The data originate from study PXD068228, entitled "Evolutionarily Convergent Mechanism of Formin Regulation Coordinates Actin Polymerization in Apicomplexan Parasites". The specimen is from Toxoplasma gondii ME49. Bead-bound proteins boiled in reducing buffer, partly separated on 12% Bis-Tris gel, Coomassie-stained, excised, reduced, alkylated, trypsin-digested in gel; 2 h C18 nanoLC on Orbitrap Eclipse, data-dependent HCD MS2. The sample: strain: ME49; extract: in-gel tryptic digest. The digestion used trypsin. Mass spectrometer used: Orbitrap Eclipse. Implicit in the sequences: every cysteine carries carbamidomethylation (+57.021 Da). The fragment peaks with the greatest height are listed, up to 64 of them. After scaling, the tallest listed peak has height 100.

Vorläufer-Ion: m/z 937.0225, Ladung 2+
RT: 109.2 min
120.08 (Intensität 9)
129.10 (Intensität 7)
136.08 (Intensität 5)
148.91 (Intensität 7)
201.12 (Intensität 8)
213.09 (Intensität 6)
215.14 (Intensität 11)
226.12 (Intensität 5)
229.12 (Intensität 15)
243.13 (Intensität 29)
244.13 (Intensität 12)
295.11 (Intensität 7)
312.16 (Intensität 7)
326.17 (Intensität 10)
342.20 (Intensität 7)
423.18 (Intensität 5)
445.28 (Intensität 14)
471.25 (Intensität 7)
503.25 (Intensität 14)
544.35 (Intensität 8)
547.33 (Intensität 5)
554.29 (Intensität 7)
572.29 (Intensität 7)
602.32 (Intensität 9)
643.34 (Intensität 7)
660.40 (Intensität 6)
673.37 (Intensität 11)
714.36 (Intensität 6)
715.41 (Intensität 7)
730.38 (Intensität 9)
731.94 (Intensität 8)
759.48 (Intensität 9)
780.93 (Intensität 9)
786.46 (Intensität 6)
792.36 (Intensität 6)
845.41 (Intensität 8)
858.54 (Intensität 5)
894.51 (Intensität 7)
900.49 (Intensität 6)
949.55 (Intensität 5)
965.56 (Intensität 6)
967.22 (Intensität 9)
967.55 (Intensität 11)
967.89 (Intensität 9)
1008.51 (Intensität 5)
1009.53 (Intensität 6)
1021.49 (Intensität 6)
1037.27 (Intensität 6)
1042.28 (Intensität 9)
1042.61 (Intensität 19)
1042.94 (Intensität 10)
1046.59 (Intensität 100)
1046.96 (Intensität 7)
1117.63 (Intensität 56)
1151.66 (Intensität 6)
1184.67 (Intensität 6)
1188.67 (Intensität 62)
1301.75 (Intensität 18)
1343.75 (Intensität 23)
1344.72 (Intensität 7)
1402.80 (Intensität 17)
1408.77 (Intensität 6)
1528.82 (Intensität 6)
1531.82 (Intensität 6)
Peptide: LEVETLAAPYLEVLNAK
Probability: 0.99
PTMs: none | Molecular formula: C86H141N19O27 | Monoisotopic mass: 1872.0244 Da | Mass error: +3.2 ppm | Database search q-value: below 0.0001 | Source protein: Transmembrane protein (TGME49_313080, A0A125YIQ9) | Protein's organism: Toxoplasma gondii
Fragment assignments: 129.10: y1-18 | 136.08: imm Y | 201.12: y2-17 | 215.14: a2 | 229.12: internal EV | 243.13: b2 | 342.20: b3 | 445.28: y4 | 471.25: b4 | 503.25: internal PYLE | 544.35: y5 | 554.29: b5-18 | 572.29: b5 | 602.32: internal PYLEV | 1046.59: y9 | 1117.63: y10 | 1188.67: y11 | 1301.75: y12 | 1402.80: y13